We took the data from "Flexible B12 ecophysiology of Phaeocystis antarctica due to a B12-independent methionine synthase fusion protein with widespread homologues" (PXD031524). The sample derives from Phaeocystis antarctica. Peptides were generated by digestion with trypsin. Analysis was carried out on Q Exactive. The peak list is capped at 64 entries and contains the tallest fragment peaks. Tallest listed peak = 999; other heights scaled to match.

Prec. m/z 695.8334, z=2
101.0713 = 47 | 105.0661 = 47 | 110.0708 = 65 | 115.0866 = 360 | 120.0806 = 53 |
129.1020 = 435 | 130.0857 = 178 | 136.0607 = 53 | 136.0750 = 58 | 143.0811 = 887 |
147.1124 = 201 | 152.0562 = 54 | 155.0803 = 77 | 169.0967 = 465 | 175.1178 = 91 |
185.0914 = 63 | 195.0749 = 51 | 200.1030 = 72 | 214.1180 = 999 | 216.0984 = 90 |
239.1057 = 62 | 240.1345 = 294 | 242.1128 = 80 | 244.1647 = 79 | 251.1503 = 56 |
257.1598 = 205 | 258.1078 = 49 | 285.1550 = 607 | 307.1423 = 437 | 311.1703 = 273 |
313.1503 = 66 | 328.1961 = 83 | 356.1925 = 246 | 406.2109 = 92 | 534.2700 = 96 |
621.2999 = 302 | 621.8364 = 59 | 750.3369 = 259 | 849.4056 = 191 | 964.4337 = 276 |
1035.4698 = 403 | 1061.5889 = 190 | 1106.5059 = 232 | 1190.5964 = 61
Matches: {"AAAAAADVESGAVC(cam)K": "99%"}
Mods: carbamidomethylation on C14
Molecular formula: C56H95N17O22S
Theoretical neutral mass: 1389.6558 Da
Cleavages seen: 12 of 14
Protein: Uncharacterized protein (PANT1444_LOCUS21314, A0A6T7U5I5)
Position in protein: 34-48
Species: Phaeocystis antarctica
Order taken from the database: G11-A12
Fragment assignments:
* 214.1180 = b3
* 143.0811 = b2
* 285.1550 = b4
* 307.1423 = y2
* 129.1020 = y1-18
* 1035.4698 = y10
* 115.0866 = a2
* 621.2999 = y6
* 964.4337 = y9
* 750.3369 = y7
* 356.1925 = b5
* 1106.5059 = y11
* 257.1598 = a4
* 147.1124 = y1
* 849.4056 = y8
* 130.0857 = y1-17
* 534.2700 = y5
* 406.2109 = y3
* 216.0984 = SGA internal
* 328.1961 = a5
* 258.1078 = AAD internal